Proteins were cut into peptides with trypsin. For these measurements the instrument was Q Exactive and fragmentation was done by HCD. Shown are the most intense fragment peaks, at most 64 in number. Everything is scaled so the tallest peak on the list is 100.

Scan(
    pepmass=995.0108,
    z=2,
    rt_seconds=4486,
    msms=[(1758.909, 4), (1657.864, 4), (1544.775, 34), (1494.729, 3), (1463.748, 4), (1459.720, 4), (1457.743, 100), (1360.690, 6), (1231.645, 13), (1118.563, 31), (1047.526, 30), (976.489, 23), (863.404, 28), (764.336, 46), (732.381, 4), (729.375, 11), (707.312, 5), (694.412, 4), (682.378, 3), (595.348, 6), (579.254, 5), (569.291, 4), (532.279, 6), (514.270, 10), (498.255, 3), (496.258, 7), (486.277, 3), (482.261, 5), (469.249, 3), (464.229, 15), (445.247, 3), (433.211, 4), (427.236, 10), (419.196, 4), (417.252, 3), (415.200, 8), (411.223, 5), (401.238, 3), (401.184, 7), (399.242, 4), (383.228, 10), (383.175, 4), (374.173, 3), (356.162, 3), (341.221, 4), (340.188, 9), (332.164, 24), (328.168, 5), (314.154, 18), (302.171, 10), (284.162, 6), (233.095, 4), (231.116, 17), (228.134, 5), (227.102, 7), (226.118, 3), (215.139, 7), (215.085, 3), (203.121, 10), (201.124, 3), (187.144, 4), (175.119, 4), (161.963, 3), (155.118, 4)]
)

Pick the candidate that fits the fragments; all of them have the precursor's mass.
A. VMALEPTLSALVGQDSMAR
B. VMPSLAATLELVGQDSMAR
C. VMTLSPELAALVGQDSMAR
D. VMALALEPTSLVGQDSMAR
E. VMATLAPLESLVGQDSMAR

Candidate C. In terms of matched b and y ions, the counts are 10 for A, 11 for B, 20 for C, 10 for D and 9 for E.

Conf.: high
Ion assignments:
y1 175.12
y4 464.23
y5 579.25
y6 707.31
y7 764.34
y8 863.40
y9 976.49
y10 1047.53
y11 1118.56
y12 1231.65
y13 1360.69
y14 1457.74
y14^2 729.38
y15 1544.78
y16 1657.86
y17 1758.91
b2 231.12
b3 332.16
b4 445.25
b5 532.28
b3-H2O 314.15
b4-H2O 427.24
b5-H2O 514.27
a2 203.12
a4 417.25
int TL-CO 187.14
int LS 201.12
int MT-H2O 215.09
int TL 215.14
int PE 227.10
int MT 233.10
int TLS-H2O 284.16
int TLS 302.17
int PEL 340.19
int ALVG 341.22
int PELA 411.22
int MTLS 433.21
int PELAA 482.26
int PELAAL 595.35